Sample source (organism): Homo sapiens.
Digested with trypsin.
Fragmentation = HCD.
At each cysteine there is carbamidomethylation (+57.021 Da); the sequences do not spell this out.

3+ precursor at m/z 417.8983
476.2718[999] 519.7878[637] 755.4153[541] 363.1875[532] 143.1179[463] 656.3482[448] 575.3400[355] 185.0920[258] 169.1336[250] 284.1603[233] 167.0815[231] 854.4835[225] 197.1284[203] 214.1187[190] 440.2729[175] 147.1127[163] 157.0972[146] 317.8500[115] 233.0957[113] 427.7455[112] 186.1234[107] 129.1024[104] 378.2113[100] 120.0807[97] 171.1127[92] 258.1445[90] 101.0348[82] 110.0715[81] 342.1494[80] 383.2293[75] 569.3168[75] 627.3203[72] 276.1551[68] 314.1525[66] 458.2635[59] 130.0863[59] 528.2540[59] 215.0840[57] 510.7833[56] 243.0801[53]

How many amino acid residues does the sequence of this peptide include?
A total of 11 residues.

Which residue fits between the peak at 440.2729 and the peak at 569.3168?
Gap of 129.0439 observed, consistent with residue mass 129.0426 for glutamate (E).

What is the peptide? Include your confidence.
[+43.0058]-GISPVVSEHRK
Conf.: confident, 99%

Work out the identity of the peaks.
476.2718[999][y8++] 519.7878[637][y9++] 755.4153[541][y6+] 363.1875[532][?] 143.1179[463][?] 656.3482[448][y5+] 575.3400[355][?] 185.0920[258][internal SP] 169.1336[250][internal PV-CO] 284.1603[233][internal SPV] 167.0815[231][internal SP-H2O] 854.4835[225][y7+] 197.1284[203][internal PV] 214.1187[190][b2+] 440.2729[175][y3+] 147.1127[163][y1+] 157.0972[146][internal SP-CO] 317.8500[115][y8+++] 233.0957[113][?] 427.7455[112][y7++] 186.1234[107][a2+] 129.1024[104][y1-H2O+] 378.2113[100][y6++] 120.0807[97][?] 171.1127[92][?] 258.1445[90][?] 101.0348[82][b1+] 110.0715[81][H immonium] 342.1494[80][?] 383.2293[75][internal SPVV] 569.3168[75][y4+] 627.3203[72][?] 276.1551[68][y4-H2O++] 314.1525[66][?] 458.2635[59][?] 130.0863[59][y1-NH3+] 528.2540[59][?] 215.0840[57][?] 510.7833[56][y9-H2O++] 243.0801[53][?]